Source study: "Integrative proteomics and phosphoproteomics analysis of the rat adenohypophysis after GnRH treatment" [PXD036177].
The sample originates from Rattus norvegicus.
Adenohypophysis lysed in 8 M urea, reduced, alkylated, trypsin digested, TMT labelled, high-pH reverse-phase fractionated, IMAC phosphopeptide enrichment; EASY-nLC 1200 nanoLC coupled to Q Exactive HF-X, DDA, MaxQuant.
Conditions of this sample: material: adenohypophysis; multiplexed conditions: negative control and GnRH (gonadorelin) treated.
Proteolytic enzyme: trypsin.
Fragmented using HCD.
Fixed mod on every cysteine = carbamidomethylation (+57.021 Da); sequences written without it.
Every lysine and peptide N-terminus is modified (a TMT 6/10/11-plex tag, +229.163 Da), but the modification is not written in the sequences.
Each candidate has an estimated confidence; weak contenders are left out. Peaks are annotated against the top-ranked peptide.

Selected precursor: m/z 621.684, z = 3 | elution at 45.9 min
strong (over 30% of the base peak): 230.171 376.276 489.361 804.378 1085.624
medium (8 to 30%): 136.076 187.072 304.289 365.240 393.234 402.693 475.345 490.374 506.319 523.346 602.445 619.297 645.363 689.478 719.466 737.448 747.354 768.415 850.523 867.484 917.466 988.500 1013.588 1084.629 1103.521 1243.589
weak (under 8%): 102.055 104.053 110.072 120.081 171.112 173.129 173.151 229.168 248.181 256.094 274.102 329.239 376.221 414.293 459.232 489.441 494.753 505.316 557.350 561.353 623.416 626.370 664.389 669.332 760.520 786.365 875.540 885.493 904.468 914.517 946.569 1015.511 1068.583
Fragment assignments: 102.055 imm E; 104.053 imm M; 171.112 internal GL; 187.072 internal AD; 230.171 whole tag; 256.094 internal DAS-18; 274.102 internal DAS; 376.276 y1; 489.361 y2; 602.445 y3; 619.297 b3; 689.478 y4; 747.354 b4; 760.520 y5; 786.365 b5-18; 804.378 b5; 875.540 y6; 917.466 b6; 946.569 y7; 988.500 b7; 1103.521 b8; 1243.589 b10-18
Best candidate: MEEQGLADASLLK (prob. 99%)
Formula: C75[13C]8H141N17[15N]2O26S; Intensity explained: 57%; Bond coverage: 10 of 12; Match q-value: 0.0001; Protein match: Ataxin-10 (Atxn10, Q9ER24); Protein positions: 439-451; Protein's organism: Rattus norvegicus; Measured neutral mass: 1862.030 Da; Order not shown by the fragments: M1-E3